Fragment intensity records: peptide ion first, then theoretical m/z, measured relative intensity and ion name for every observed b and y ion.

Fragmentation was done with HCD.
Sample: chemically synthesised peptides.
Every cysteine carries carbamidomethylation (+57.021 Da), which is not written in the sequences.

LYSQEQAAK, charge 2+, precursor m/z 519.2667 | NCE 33
147.113	8	y1
218.150	4	y2
277.155	13	b2
289.187	8	y3
417.246	8	y4
546.288	13	y5
674.347	9	y6
761.379	100	y7
924.442	25	y8

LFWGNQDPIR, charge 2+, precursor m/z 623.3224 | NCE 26
175.119	6	y1
261.160	31	b2
371.696	1	y6^2
385.256	31	y3
447.239	6	b3
493.246	100	y8^2
500.283	13	y4
504.261	6	b4
566.780	20	y9^2
618.303	2	b5
628.341	10	y5
742.384	18	y6
746.362	2	b6
799.406	74	y7
861.389	3	b7
985.485	95	y8
1132.553	5	y9

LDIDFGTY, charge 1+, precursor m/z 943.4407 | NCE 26
182.081	13	y1
229.118	49	b2
283.129	28	y2
340.150	25	y3
457.229	98	b4
487.219	51	y4
602.246	15	y5
604.298	96	b5
661.319	52	b6
715.330	17	y6
762.367	100	b7

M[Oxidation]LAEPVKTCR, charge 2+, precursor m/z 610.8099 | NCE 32
175.119	10	y1
261.127	41	b2
332.164	28	b3
335.150	2	y2
380.710	24	y6^2
436.197	6	y3
445.232	2	y7^2
461.206	10	b4
480.750	9	y8^2
537.292	2	y9^2
558.259	2	b5
564.292	9	y4
663.361	5	y5
760.413	100	y6
889.456	30	y7
960.493	48	y8
1073.577	5	y9

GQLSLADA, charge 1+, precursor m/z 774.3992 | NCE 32
186.087	100	b2
205.082	16	y2
276.119	16	y3
299.171	46	b3
386.203	30	b4
389.203	6	y4
476.235	5	y5
499.287	9	b5
570.325	10	b6
589.319	4	y6
685.352	2	b7

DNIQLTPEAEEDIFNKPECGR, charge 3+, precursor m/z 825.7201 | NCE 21
230.077	46	b2
343.161	27	b3
471.220	17	b4
584.304	20	b5
618.266	5	y5
685.352	17	b6
782.857	5	y13^2
895.904	100	y15^2
946.428	83	y16^2
1002.970	71	y17^2
1067.000	51	y18^2
1123.542	7	y19^2

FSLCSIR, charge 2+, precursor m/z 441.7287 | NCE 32
175.119	19	y1
235.108	20	b2
268.136	3	y4^2
288.203	5	y2
324.679	5	y5^2
375.235	27	y3
535.266	87	y4
648.350	86	y5
735.382	100	y6

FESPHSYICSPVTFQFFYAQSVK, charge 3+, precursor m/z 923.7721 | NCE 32
147.113	19	y1
246.181	10	y2
277.118	18	b2
333.213	35	y3
364.150	6	b3
424.682	3	b7^2
461.203	3	b4
461.272	27	y4
481.224	3	b8^2
532.309	47	y5
561.240	4	b9^2
598.262	18	b5
604.756	5	b10^2
653.282	8	b11^2
685.294	22	b6
695.372	57	y6
702.816	4	b12^2
753.340	8	b13^2
781.406	6	y13^2
826.874	3	b14^2
842.441	77	y7
848.357	30	b7
890.904	3	b15^2
961.441	41	b8
989.509	100	y8
1117.568	45	y9
1121.472	23	b9
1208.504	55	b10
1264.636	28	y10
1305.557	2	b11
1365.684	39	y11
1404.625	19	b12
1464.752	6	y12
1505.673	3	b13
1561.805	6	y13

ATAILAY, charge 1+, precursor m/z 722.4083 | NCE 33
173.092	10	b2
182.081	13	y1
244.129	39	b3
253.118	13	y2
357.213	100	b4
366.202	8	y3
470.297	21	b5
541.334	8	b6